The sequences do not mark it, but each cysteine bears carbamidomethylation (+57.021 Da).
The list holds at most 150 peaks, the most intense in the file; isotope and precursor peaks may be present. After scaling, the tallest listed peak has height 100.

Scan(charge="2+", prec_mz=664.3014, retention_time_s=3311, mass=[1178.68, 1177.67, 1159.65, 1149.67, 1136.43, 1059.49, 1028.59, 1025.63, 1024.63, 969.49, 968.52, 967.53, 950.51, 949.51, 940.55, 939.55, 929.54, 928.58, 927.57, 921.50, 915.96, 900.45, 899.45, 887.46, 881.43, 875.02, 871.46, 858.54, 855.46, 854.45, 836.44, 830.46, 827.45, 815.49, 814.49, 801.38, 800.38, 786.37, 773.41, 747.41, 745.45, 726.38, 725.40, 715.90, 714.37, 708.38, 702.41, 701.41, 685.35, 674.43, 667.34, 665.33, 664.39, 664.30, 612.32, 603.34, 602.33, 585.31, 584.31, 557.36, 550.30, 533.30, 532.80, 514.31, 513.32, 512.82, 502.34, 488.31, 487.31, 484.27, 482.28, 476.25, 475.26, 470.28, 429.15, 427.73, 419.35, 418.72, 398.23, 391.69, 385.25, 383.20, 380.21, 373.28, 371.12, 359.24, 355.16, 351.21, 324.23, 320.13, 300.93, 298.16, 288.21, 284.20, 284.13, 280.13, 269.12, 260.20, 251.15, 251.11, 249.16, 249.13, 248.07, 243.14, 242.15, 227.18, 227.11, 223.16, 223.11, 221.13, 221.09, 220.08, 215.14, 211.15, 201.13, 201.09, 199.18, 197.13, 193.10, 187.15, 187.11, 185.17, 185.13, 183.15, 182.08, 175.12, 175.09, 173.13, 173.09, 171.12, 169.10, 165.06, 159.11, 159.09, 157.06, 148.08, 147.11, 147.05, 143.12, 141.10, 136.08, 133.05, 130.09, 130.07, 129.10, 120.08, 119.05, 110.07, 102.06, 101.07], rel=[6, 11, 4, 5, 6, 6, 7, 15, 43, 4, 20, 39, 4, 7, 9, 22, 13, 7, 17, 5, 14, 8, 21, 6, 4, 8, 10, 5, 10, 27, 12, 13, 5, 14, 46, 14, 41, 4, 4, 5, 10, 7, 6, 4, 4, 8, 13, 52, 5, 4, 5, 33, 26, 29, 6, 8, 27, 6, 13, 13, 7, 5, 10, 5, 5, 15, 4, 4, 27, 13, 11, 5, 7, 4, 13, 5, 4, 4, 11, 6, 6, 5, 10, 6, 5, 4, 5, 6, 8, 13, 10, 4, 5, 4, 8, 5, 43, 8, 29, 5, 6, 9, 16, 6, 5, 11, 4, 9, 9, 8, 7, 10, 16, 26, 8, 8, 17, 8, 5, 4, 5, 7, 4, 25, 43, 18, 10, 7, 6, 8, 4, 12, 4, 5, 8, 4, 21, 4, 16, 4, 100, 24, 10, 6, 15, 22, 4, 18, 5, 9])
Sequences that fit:
#1 HLFWTDVCSY, 0.99
Mods: only the fixed ones | Chemical formula: C62H82N14O17S | Mass error: +13.5 ppm | Matched intensity: 28% | Bond coverage: 8 of 9 | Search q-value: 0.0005 | Taxon: Brochothrix thermosphacta | Order taken from the database: H1-L2
Fragment matches: 110.07 -> imm H | 120.08 -> imm F | 133.05 -> imm C(cam) | 136.08 -> imm Y | 159.09 -> imm W | 182.08 -> y(1) | 223.16 -> a(2) | 251.11 -> y(2)-H2O | 251.15 -> b(2) | 269.12 -> y(2) | 380.21 -> b(3)-H2O | 391.69 -> b(6)-H2O++ | 398.23 -> b(3) | 429.15 -> y(3) | 584.31 -> b(4) | 585.31 -> b(4) 13C | 664.30 -> precursor++ | 667.34 -> b(5)-H2O | 685.35 -> b(5) | 800.38 -> b(6) | 801.38 -> b(6) 13C | 871.46 -> a(7) | 899.45 -> b(7) | 900.45 -> b(7) 13C | 1059.49 -> b(8)

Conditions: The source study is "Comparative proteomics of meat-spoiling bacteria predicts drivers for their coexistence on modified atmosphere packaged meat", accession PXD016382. Experimental condition: material: bacterial cells; medium: meat simulation medium; time: exponential growth phase. The protein sample was treated with trypsin for digestion. The instrument in this experiment was Q Exactive HF-X; ions were fragmented by HCD.